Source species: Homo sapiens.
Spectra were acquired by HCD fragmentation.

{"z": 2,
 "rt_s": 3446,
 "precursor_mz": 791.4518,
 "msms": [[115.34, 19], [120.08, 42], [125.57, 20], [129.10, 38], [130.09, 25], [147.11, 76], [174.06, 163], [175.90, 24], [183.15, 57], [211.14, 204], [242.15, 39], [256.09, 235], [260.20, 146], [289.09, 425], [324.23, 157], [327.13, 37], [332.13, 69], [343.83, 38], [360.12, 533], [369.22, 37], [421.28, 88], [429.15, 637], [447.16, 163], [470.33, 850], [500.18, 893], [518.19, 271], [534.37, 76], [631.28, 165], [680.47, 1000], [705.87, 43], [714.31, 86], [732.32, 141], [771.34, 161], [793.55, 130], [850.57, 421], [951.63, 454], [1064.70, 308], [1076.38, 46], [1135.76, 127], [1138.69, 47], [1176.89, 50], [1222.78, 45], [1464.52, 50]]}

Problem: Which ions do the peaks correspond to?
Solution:
* 147.11 = y1
* 260.20 = y2
* 470.33 = y4
* 680.47 = y6
* 793.55 = y7
* 850.57 = y8
* 951.63 = y9
* 1064.70 = y10
* 1135.76 = y11
* 1222.78 = y12
* 174.06 = b1
* 289.09 = b2
* 360.12 = b3
* 447.16 = b4
* 518.19 = b5
* 631.28 = b6
* 732.32 = b7
* 129.10 = y1-H2O
* 130.09 = y1-NH3
* 429.15 = b4-H2O
* 500.18 = b5-H2O
* 714.31 = b7-H2O
* 771.34 = b8-H2O
* 332.13 = a3
* 183.15 = internal-IP-CO
* 211.14 = internal-IP
* 324.23 = internal-IPL
* 421.28 = internal-IPLP

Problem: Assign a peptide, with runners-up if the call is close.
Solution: [+42.0106]-MDASALTGIPLPLIK, probability 0.99

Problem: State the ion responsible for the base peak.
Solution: The peak at m/z 680.47 belongs to y6, i.e. the last 6 residues (PLPLIK), charge 1+.

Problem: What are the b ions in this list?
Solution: b1, b2, b3, b4, b5, b6 and b7.

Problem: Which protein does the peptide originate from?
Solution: Cyclin-dependent kinase 2 (CDK2, P24941), residues 91 to 105.

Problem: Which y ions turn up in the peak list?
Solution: y1, y2, y4, y6, y7, y8, y9, y10, y11 and y12.